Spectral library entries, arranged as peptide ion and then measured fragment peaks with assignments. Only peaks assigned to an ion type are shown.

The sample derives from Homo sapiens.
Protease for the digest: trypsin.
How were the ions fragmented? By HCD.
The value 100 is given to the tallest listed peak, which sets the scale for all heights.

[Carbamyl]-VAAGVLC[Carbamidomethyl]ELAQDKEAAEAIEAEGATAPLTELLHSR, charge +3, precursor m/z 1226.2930
115.086 4 a1
143.082 6 b1
214.118 19 b2
262.150 8 y2
272.124 7 EAA internal
285.155 16 b3
314.171 8 ELA internal
342.177 58 b4
399.208 10 y3
441.245 41 b5
512.293 5 y4
533.306 14 y9++
554.329 17 b6
568.827 5 y10++
619.346 7 y11++
625.376 5 y5
683.380 4 y13++
747.894 4 y14++
754.426 4 y6
764.377 14 b14++
783.419 5 y15++
799.895 4 b15++
835.414 19 b16++
843.392 5 b8
855.471 6 y7
899.937 13 b17++
926.930 4 b18-NH3++
935.454 9 b18++
956.477 5 b9
1027.518 8 b10
1065.604 100 y9
1136.638 33 y10
1237.689 29 y11
1261.655 4 y24++
1308.733 9 y12
1361.193 4 y26++
1365.743 31 y13
1494.785 9 y14
1565.816 6 y15
1598.797 6 b15
1694.854 5 y16
Match confidence: near certain, 99%

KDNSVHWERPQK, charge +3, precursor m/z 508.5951
101.107 4 a1
102.054 3 immonium E
110.071 27 immonium H
129.102 21 y1-H2O
130.086 7 y1-NH3
147.113 13 y1
159.091 12 immonium W
226.118 6 b2-H2O
244.130 5 b2
299.099 5 DNS-H2O internal
317.110 4 DNS internal
332.657 4 b6-NH3++
341.170 4 b6++
372.225 5 y3
422.228 5 y6++
428.180 3 b4-NH3
445.206 3 b4
465.900 4 y11+++
490.757 16 y7++
502.590 6 prec-H2O+++
502.919 52 prec-NH3+++
526.264 4 b5-H2O
527.251 4 b5-NH3
528.326 4 y4
540.290 3 y8++
544.269 6 b5
567.778 3 b9-H2O++
568.271 7 b9-NH3++
583.807 9 y9++
632.312 6 y10-NH3++
640.828 29 y10++
657.369 15 y5
664.311 3 b6-NH3
681.326 10 b6
689.339 7 b11++
689.832 19 y11-NH3++
698.341 100 y11++
826.425 3 y6-NH3
843.446 32 y6
980.508 13 y7
Match confidence: near certain, 99%

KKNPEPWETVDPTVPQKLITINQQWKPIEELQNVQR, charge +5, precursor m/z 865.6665
296.122 21 DPT-H2O internal
303.176 4 y2
312.154 3 VDP internal
314.134 12 DPT internal
315.179 5 WK internal
341.145 3 NPE internal
354.211 20 b3-NH3
371.167 4 NQQ internal
371.237 5 b3
402.246 3 y3
413.181 13 EPW internal
467.295 11 PQKL internal
469.230 5 PIEE internal
505.258 3 b8++
516.287 14 y4
556.289 3 y9-NH3++
579.319 4 b5-H2O
580.380 13 PQKLI internal
597.332 20 b5
627.315 4 y5-NH3
644.345 10 y5
662.830 4 b11++
757.428 10 y6
880.464 4 b7
886.478 11 y7
1009.512 10 b8
1015.518 11 y8
1062.571 4 y17++
1110.555 5 b9
1119.107 4 y18++
1209.634 9 b10
1225.649 100 y10
1324.652 10 b11
1343.730 4 y22-NH3++
1352.250 5 y22++
1353.752 21 y11
1539.835 10 y12
Match confidence: near certain, 99%

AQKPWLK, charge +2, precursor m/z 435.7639
129.102 90 y1-H2O
130.086 34 y1-NH3
147.113 45 y1
183.077 30 b2-NH3
200.103 26 b2
242.187 4 y2-H2O
260.197 26 y2
311.172 4 b3-NH3
391.732 15 y6-NH3++
397.223 35 PWL internal
412.235 13 KPW internal
446.277 23 y3
525.319 21 y4-H2O
543.329 100 y4
611.330 7 b5
671.424 54 y5
782.457 10 y6-NH3
Match confidence: near certain, 99%

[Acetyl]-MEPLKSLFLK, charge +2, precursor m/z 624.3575
102.055 31 immonium E
104.053 8 immonium M
120.081 73 immonium F
129.103 49 y1-H2O
130.086 18 y1-NH3
146.063 21 a1
147.113 35 y1
174.058 31 b1
183.149 11 PL-CO internal
211.145 8 PL internal
260.197 17 y2
303.102 11 b2
339.241 8 PLK internal
400.153 5 b3
461.276 4 SLFL internal
473.310 100 y8++
528.826 50 y9-H2O++
537.835 11 y9++
607.381 19 y5
615.348 8 prec-H2O++
686.426 19 PLKSLF internal
841.452 4 b7
848.563 12 y7
945.616 55 y8
1074.659 8 y9
Match confidence: near certain, 99%